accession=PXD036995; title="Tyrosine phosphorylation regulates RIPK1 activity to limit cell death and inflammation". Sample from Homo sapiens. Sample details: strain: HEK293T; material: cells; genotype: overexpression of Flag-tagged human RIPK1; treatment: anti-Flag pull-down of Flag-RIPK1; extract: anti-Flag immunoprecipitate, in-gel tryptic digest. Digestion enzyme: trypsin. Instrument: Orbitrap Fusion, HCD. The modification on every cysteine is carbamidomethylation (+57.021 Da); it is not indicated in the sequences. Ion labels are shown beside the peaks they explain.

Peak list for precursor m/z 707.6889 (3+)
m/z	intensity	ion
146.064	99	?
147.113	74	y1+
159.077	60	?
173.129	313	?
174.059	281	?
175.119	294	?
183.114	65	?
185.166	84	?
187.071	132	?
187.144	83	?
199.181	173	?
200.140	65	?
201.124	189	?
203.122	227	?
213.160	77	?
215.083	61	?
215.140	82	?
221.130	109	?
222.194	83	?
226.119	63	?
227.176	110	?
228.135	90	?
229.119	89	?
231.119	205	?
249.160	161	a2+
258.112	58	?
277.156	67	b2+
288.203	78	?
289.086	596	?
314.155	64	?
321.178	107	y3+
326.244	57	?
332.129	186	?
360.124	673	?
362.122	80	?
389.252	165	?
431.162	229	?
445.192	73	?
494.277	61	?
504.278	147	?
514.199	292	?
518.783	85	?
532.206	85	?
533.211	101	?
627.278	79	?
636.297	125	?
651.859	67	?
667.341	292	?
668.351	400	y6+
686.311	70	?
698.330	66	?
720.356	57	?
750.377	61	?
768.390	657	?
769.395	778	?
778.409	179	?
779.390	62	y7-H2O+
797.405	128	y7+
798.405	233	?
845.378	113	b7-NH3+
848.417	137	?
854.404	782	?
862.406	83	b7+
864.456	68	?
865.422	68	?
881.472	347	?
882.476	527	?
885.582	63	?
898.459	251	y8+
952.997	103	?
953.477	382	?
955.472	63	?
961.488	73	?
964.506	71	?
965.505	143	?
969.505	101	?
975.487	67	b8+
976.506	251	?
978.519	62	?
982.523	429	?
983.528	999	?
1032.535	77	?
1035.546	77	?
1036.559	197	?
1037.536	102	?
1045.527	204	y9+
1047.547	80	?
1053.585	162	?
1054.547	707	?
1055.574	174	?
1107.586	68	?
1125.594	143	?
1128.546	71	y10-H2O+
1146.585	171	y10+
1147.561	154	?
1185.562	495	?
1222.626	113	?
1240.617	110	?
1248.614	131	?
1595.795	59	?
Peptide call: YIENLDNITFTESFLSSK (prob. 90%)
Modifications: none
Precursor mass error: +6.4 ppm
Bond coverage: 9 of 17
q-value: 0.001
Residues whose order the peaks leave open: Y1-I2, E3-N7, S13-L15